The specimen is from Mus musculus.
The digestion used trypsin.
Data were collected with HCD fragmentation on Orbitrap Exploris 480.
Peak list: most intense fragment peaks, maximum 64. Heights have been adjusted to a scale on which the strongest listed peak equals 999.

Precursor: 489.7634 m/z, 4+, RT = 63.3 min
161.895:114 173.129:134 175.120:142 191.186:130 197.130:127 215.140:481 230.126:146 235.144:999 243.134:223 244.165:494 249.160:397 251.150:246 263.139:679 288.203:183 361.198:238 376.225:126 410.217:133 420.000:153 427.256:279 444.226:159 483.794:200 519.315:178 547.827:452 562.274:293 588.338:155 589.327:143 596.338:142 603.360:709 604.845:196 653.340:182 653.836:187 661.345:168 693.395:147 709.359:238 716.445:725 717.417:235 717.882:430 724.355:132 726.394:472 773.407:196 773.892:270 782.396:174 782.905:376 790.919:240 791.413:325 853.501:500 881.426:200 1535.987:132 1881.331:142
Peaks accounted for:
215.140	internal-LE-CO
235.144	a(2)
243.134	internal-LE
251.150	internal-LH
263.139	b(2)
376.225	b(3)
427.256	y(7)++
483.794	y(8)++
519.315	y(9)++
547.827	y(10)++
596.338	y(11)-NH3++
603.360	y(5)
604.845	y(11)++
716.445	y(6)
717.882	y(13)-NH3++
726.394	y(13)++
782.396	y(14)-NH3++
790.919	y(14)++
853.501	y(7)
Best candidate: VYLEENNGALHISNVRK 0.99
PTMs: none
Chemical formula: C85H138N26O27
Theoretical neutral mass: 1955.0225 Da
Precursor mass error: +1.0 ppm
Protein match: CD48 antigen (Cd48, P18181)
Location: 84-100
Measured neutral mass: 1955.024 Da